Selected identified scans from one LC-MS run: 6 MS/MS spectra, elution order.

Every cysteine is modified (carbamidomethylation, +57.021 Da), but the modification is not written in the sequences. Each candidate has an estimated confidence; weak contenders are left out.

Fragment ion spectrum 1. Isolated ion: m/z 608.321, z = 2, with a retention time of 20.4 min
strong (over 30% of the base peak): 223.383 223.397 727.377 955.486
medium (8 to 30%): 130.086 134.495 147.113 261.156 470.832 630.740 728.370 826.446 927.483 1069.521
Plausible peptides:
1) LREQAEVENK: probable, 90%
Elemental formula: C50H86N16O19
Calculated monoisotopic mass: 1214.6255 Da
Intensity explained: 46%
Backbone bonds with an ion: 4 of 9
Fragment assignments: 130.086 (y(1)-NH3), 147.113 (y(1)), 261.156 (y(2)), 727.377 (b(6)), 826.446 (b(7)), 955.486 (b(8)), 1069.521 (b(9))

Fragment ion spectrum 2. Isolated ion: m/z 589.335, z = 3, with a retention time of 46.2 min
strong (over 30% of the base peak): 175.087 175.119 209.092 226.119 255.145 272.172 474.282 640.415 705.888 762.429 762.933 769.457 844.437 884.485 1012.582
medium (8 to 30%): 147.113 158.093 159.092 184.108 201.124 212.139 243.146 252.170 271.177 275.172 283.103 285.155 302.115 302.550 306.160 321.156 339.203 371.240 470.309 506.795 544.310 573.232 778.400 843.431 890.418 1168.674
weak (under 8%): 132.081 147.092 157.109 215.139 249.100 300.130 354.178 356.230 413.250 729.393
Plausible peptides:
1) NKLGNAGVKDEGLVVPR: secure, 99%
Elemental formula: C76H132N24O24
Calculated monoisotopic mass: 1764.9846 Da
Intensity explained: 61%
Backbone bonds with an ion: 12 of 16
Fragment assignments: 157.109 (y(1)-H2O), 158.093 (y(1)-NH3), 175.119 (y(1)), 226.119 (b(2)-NH3), 243.146 (b(2)), 255.145 (y(2)-NH3), 272.172 (y(2)), 285.155 (internal LGN), 300.130 (internal GNAG), 339.203 (b(3)-NH3), 356.230 (b(3)), 371.240 (y(3)), 413.250 (b(4)), 470.309 (y(4)), 506.795 (y(9)^2+), 640.415 (y(6)), 705.888 (y(14)^2+), 762.429 (y(15)^2+), 762.933 (y(15)^2+ M+1), 769.457 (y(7)), 884.485 (y(8)), 1012.582 (y(9)), 1168.674 (y(11))

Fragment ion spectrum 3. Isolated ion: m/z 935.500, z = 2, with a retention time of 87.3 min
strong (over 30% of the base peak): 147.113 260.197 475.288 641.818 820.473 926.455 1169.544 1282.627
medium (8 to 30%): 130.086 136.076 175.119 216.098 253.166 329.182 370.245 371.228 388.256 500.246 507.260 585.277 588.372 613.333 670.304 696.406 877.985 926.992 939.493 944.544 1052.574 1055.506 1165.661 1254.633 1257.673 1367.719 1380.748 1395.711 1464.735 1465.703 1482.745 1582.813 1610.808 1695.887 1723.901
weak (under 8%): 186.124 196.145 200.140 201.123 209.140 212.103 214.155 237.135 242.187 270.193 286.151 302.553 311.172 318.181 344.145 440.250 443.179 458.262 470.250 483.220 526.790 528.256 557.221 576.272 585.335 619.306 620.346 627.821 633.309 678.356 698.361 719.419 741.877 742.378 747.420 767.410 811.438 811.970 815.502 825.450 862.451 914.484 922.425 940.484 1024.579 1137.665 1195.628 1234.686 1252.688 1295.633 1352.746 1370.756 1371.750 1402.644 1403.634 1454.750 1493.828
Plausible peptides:
1) DDLRLPTDENLLSQIK: secure, 99%
Elemental formula: C80H136N22O29
Calculated monoisotopic mass: 1868.9844 Da
Intensity explained: 77%
Backbone bonds with an ion: 14 of 15
Fragment assignments: 130.086 (y(1)-NH3), 147.113 (y(1)), 201.123 (internal LS), 216.098 (internal SQ), 242.187 (y(2)-H2O), 260.197 (y(2)), 270.193 (internal LR), 311.172 (internal LSQ-H2O), 329.182 (internal LSQ), 344.145 (b(3)), 370.245 (y(3)-H2O), 371.228 (y(3)-NH3), 388.256 (y(3)), 443.179 (internal PTDE), 458.262 (y(4)-NH3), 475.288 (y(4)), 483.220 (b(4)-NH3), 500.246 (b(4)), 528.256 (b(9)^2+), 557.221 (internal PTDEN), 576.272 (b(10)-H2O^2+), 585.277 (b(10)^2+), 585.335 (a(5)), 588.372 (y(5)), 613.333 (b(5)), 633.309 (b(11)-NH3^2+), 641.818 (b(11)^2+), 670.304 (internal PTDENL), 698.361 (b(12)^2+), 741.877 (b(13)^2+), 742.378 (b(13)^2+ M+1), 811.438 (b(7)), 815.502 (y(7)), 820.473 (y(14)^2+), 862.451 (b(15)^2+), 877.985 (y(15)^2+), 926.455 (b(8)), 926.992 (p-NH3^2+), 944.544 (y(8)), 1055.506 (b(9)), 1169.544 (b(10)), 1254.633 (a(11)), 1257.673 (y(11)), 1282.627 (b(11)), 1352.746 (y(12)-H2O), 1367.719 (a(12)), 1370.756 (y(12)), 1395.711 (b(12)), 1454.750 (a(13)), 1464.735 (b(13)-H2O), 1482.745 (b(13)), 1582.813 (a(14)), 1610.808 (b(14)), 1695.887 (a(15)), 1723.901 (b(15))

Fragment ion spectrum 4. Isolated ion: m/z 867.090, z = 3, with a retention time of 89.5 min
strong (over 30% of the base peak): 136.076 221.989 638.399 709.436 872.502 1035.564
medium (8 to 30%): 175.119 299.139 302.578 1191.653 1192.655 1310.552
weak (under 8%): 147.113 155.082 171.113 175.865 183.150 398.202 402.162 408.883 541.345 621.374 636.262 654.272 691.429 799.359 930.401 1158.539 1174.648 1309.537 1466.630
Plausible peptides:
1) QGDTPTAQMYTDVGVYYAPGPVLR: probable, 90%
Elemental formula: C116H175N29O37S
Calculated monoisotopic mass: 2598.2424 Da
Intensity explained: 69%
Backbone bonds with an ion: 11 of 23
Fragment assignments: 136.076 (immonium Y), 155.082 (internal PG), 175.119 (y(1)), 398.202 (internal PTAQ), 402.162 (b(4)), 541.345 (y(5)), 621.374 (y(6)-NH3), 638.399 (y(6)), 654.272 (b(7)-NH3), 709.436 (y(7)), 799.359 (b(8)), 872.502 (y(8)), 930.401 (b(9)), 1035.564 (y(9)), 1191.653 (y(11)), 1192.655 (y(11) M+1), 1309.537 (b(12))

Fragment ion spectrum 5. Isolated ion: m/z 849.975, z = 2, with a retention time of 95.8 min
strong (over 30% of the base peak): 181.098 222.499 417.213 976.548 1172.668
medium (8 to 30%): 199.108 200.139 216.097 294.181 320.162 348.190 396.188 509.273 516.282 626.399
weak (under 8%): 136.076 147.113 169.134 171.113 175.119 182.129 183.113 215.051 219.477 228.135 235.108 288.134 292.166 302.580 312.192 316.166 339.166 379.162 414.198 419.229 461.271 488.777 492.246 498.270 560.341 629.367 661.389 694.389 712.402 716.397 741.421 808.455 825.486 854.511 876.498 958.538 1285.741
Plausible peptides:
1) TNPTLPVPAFTVISGGK: secure, 99%
Elemental formula: C78H127N19O23
Calculated monoisotopic mass: 1697.9352 Da
Intensity explained: 74%
Backbone bonds with an ion: 10 of 16
Fragment assignments: 147.113 (y(1)), 171.113 (internal PT-CO), 181.098 (internal PT-H2O), 199.108 (internal PT), 216.097 (b(2)), 294.181 (internal PVP), 312.192 (internal PTL), 316.166 (internal PAF), 320.162 (internal AFT), 348.190 (y(4)), 396.188 (b(4)-H2O), 414.198 (b(4)), 417.213 (internal PAFT), 419.229 (internal AFTV), 461.271 (y(5)), 488.777 (y(10)^2+), 509.273 (b(5)-H2O), 516.282 (internal PAFTV), 560.341 (y(6)), 629.367 (internal PAFTVI), 661.389 (y(7)), 808.455 (y(8)), 958.538 (y(10)-H2O), 976.548 (y(10)), 1172.668 (y(12)), 1285.741 (y(13))

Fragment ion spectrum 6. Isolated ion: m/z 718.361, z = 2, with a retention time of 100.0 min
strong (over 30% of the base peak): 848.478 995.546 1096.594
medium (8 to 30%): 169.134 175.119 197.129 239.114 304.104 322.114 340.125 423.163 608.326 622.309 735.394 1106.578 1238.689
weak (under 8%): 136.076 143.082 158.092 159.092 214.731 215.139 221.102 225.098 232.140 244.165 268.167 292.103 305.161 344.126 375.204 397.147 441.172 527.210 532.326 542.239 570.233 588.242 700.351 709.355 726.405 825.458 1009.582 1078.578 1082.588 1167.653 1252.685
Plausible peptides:
1) DSHTFLINWFR: secure, 99%
Elemental formula: C68H94N18O17
Calculated monoisotopic mass: 1434.7044 Da
Intensity explained: 72%
Backbone bonds with an ion: 6 of 10
Fragment assignments: 158.092 (y(1)-NH3), 159.092 (immonium W), 175.119 (y(1)), 221.102 (internal HT-H2O), 225.098 (internal SH), 239.114 (internal HT), 305.161 (y(2)-NH3), 322.114 (b(3)-H2O), 340.125 (b(3)), 423.163 (b(4)-H2O), 441.172 (b(4)), 570.233 (b(5)-H2O), 588.242 (b(5)), 608.326 (y(9)-H2O^2+), 622.309 (y(4)), 709.355 (p-H2O^2+), 735.394 (y(5)), 848.478 (y(6)), 995.546 (y(7)), 1078.578 (y(8)-H2O), 1096.594 (y(8))

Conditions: Taxon: Cajanus cajan. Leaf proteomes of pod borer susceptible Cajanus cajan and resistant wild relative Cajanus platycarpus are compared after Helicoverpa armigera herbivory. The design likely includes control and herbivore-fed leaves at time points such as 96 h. Proteolysis was carried out with trypsin. The data come from Q Exactive HF.